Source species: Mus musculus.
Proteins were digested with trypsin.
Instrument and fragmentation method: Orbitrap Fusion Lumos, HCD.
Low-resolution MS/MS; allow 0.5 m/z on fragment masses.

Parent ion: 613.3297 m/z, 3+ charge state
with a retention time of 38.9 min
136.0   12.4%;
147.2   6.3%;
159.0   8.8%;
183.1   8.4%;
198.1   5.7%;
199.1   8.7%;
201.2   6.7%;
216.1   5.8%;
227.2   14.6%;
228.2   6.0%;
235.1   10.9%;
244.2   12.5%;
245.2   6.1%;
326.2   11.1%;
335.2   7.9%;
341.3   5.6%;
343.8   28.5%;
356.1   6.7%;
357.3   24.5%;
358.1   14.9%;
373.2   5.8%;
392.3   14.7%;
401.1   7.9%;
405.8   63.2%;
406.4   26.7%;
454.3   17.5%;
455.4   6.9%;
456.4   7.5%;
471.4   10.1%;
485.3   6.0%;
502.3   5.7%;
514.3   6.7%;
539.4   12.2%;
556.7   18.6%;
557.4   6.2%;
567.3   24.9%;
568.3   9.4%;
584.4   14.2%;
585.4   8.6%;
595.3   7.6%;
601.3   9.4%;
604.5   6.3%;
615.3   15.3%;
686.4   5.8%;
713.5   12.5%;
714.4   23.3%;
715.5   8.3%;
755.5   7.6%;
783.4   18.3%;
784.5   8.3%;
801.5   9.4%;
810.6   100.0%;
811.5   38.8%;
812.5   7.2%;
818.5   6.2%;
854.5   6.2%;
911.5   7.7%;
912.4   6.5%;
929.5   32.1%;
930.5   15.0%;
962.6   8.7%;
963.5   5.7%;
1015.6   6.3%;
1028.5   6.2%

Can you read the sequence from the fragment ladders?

Charge 3+ and m/z 613.3297 put the neutral mass of the precursor at 1836.967 Da.

y ions: C-terminus first, starting mass water plus a proton (19.018):
y1 147.2: +128.2 = K/Q
y2 244.2: +97.0 = P
y3 357.3: +113.1 = L/I
y4 485.3: +128.0 = K/Q
y5 584.4: +99.1 = V
y6 713.5: +129.1 = E
y7 810.6: +97.1 = P
From the final y ion to the whole peptide (MH+): 1027.4 = an unassigned stretch

Starting from a proton (1.007), the b series reads from the N-terminus:
b? 615.3: +614.3 = an unassigned stretch
b? 714.4: +99.1 = V
b? 801.5: +87.1 = S
b? 929.5: +128.0 = K/Q
b? 1028.5: +99.0 = V

Sequence with mass gaps: (614.3 Da)VS(K/Q)VPEV(K/Q)LP(K/Q). Mass does not tell L from I, so L stands for either.

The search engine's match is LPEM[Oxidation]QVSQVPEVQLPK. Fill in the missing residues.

Gap 614.3 -> LPEM[Oxidation]Q (614.273)
Peptide mass: 1836.966 Da (calculated).

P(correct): 98%
Annotation:
  147.2 y1
  183.1 a2
  227.2 y2-NH3
  244.2 y2
  357.3 y3
  405.8 y7++
  456.4 b8-H2O++
  485.3 y4
  567.3 y5-NH3
  568.3 y5-NH3 M+1
  584.4 y5
  615.3 b5
  686.4 a6
  713.5 y6
  714.4 b6
  715.5 b6 M+1
  783.4 b7-H2O
  784.5 b7-H2O M+1
  801.5 b7
  810.6 y7
  811.5 y7 M+1
  911.5 b8-H2O
  929.5 b8
  930.5 b8 M+1
  1028.5 b9